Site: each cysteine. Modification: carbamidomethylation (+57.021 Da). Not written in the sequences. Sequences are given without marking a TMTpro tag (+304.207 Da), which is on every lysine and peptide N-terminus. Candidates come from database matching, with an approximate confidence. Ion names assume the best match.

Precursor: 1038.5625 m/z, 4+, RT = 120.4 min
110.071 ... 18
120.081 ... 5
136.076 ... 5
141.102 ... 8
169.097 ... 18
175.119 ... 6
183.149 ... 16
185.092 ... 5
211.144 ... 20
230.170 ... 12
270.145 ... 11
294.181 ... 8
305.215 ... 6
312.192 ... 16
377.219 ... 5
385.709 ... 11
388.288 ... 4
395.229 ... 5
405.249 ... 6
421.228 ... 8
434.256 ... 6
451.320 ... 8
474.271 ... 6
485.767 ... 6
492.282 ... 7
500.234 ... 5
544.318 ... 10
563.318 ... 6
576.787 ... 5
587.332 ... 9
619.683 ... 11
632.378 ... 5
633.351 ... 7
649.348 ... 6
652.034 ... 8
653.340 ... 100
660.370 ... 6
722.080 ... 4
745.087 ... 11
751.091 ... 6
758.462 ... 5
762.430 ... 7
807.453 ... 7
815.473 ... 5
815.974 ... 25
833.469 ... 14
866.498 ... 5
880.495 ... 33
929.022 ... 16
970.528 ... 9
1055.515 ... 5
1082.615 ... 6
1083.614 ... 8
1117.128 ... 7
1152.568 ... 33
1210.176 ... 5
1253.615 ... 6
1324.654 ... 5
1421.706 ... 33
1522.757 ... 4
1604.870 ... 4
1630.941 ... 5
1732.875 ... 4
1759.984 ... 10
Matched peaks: 175.119 (y1), 653.340 (y5), 1055.515 (y9), 1152.568 (y10), 576.787 (y10²⁺), 1253.615 (y11), 1324.654 (y12), 1421.706 (y13), 1522.757 (y14), 1732.875 (y16), 434.256 (b1), 649.348 (b3), 762.430 (b4), 833.469 (b5), 970.528 (b6), 485.767 (b6²⁺), 1083.614 (b7), 758.462 (b8²⁺), 1630.941 (b9), 815.974 (b9²⁺), 544.318 (b9³⁺), 1759.984 (b10), 880.495 (b10²⁺), 587.332 (b10³⁺), 929.022 (b11²⁺), 619.683 (b11³⁺), 652.034 (b12³⁺), 1082.615 (b14²⁺), 722.080 (b14³⁺), 751.091 (b15³⁺), 1210.176 (b17²⁺), 807.453 (b9-NH3²⁺), 1117.128 (b15-H2O²⁺), 141.102 (int. PA-CO), 169.097 (int. PA), 183.149 (int. PL-CO), 185.092 (int. SP), 211.144 (int. PL), 270.145 (int. TPA), 294.181 (int. PLT-H2O), 312.192 (int. PLT), 395.229 (int. PPLS), 405.249 (int. PPPL), 492.282 (int. PPPLS), 500.234 (int. PSSLD), 563.318 (int. PPLSPA), 110.071 (imm. H), 120.081 (imm. F), 305.215 (intact tag)
Best hit: ESQLAHIKDEPPPLSPAPLTPATPSSLDPFFSR
Estimated probability: 99%
Chemical formula: C177[13C]14H298N42[15N]4O56
Cleavages seen: 22 of 32
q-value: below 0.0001
Protein match: E3 ubiquitin-protein ligase HUWE1 (HUWE1, Q7Z6Z7)
Taxon: Homo sapiens
Precursor neutral mass: 4150.221 Da

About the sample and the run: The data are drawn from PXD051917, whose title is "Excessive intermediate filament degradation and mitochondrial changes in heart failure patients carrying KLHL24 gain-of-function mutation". Taxonomy: Homo sapiens. The study asks how a gain-of-function mutation in the ubiquitin ligase adaptor KLHL24 causes heart failure. It compares patient-derived induced pluripotent stem cell cardiomyocytes carrying the mutation with gene-repaired isogenic controls by TMT proteomics, and patient left ventricle tissue with control tissue by label-free proteomics. Digested with trypsin. MS2 spectra: HCD, acquired on Orbitrap Exploris 480.